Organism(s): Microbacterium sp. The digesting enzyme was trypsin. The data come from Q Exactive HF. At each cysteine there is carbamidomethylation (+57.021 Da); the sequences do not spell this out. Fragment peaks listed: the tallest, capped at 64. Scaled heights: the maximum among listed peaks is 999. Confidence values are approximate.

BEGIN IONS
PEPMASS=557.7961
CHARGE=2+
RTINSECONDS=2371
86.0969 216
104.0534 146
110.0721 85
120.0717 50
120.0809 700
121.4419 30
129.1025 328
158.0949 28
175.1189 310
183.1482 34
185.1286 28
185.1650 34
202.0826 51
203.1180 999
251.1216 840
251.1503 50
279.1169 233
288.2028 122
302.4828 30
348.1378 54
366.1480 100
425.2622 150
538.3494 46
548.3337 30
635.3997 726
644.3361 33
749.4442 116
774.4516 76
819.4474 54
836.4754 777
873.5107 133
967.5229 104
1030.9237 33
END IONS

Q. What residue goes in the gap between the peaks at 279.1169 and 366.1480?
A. Gap of 87.0311 observed, consistent with residue mass 87.0320 for serine (S).

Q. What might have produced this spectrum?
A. FMSNPIHIR
Confidence: 99%
Close rivals: none in contention

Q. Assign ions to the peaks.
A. 86.0969 is imm(L/I); 104.0534 is imm(M); 110.0721 is imm(H); 120.0809 is imm(F); 158.0949 is y1-NH3; 175.1189 is y1; 202.0826 is int SN; 251.1216 is a2; 251.1503 is int IH; 279.1169 is b2; 288.2028 is y2; 348.1378 is b3-H2O; 366.1480 is b3; 425.2622 is y3; 538.3494 is y4; 635.3997 is y5; 749.4442 is y6; 819.4474 is y7-NH3; 836.4754 is y7; 967.5229 is y8

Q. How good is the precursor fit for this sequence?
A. From the calculated m/z, 557.7949, an error of +2.1 ppm follows.

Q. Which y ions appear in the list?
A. y1, y2, y3, y4, y5, y6, y7 and y8.

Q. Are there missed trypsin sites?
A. No site was missed.